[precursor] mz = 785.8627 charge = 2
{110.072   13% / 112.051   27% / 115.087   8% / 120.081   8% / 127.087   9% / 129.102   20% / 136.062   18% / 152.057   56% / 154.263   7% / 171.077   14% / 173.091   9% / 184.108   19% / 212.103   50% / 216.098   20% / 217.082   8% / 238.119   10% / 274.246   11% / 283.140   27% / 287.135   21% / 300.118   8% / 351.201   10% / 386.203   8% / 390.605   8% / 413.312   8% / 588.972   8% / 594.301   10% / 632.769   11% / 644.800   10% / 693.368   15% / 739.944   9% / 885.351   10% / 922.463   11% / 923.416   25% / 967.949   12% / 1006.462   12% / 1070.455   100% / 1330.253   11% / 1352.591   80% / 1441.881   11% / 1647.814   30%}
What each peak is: 216.098 [b2]; 287.135 [b3]; 386.203 [b4]; 594.301 [b6]; 693.368 [b7]; 923.416 [b9]; 1070.455 [b10]; 1352.591 [b13]; 1006.462 [b10-64]; 632.769 [b12-17^2]; 283.140 [PNA internal]; 110.072 [imm. H]
Sequence: TNAVAHVDDM(ox)PNALS (99%)
Molecular formula: C64H103N19O25S | Calculated monoisotopic mass: 1569.7093 Da | Precursor error: +1.0 ppm | Matched intensity: 45% | Backbone bonds with an ion: 8 of 14 | Organism: Homo sapiens | Measured neutral mass: 1569.711 Da

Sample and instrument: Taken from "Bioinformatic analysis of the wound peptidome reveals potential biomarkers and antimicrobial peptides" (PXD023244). Taxonomy: Homo sapiens. Sample conditions: material: wound fluid; method: Q Exactive HF-X, label free, data-dependent acquisition. No protease was added before measurement.